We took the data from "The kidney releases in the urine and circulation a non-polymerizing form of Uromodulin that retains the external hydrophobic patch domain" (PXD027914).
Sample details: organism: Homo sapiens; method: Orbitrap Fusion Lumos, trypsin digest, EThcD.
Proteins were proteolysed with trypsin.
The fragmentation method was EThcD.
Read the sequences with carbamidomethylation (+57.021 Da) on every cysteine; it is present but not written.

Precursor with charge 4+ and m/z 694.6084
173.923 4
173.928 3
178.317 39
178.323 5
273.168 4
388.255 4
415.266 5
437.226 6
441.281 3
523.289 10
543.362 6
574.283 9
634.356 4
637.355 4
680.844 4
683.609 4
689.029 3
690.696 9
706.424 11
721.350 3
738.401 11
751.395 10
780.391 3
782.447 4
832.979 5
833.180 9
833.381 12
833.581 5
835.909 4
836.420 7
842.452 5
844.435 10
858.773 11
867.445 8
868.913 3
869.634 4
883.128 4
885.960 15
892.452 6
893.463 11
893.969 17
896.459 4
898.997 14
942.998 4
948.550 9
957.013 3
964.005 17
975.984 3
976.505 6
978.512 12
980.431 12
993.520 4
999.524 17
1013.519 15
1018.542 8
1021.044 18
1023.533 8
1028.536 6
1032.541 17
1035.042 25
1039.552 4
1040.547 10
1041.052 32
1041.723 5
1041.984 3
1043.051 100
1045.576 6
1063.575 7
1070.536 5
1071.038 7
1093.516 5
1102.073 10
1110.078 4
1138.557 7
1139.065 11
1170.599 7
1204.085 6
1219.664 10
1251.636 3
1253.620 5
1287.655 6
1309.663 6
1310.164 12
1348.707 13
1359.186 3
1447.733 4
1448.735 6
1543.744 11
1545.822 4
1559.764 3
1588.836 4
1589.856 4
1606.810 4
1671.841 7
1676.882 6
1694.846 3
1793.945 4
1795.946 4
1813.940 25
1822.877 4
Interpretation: NAHPHFSGDLAVVHNGIIENHEVLR (low); alternatively NAHPHFSGDIAVVHNGIIENHEVLR (low)
Observed mass: 2774.404 Da
Labelled peaks (first sequence):
c19++	1013.519
z16++	898.997
c24++ isotope	1310.164
c9	980.431
z23+++	858.773
c21++	1139.065
z20++	1102.073
z6	751.395
c5	574.283
c20++ isotope	1071.038
z21++	1170.599
c24++	1309.663
z23++	1287.655
z19++	1028.536
c17++	892.452
c4	437.226
z15++	842.452
c10	1093.516
c20++	1070.536
y20++	1110.078
c16++	835.909
y7	896.459
z5	637.355
z8	993.520
c6	721.350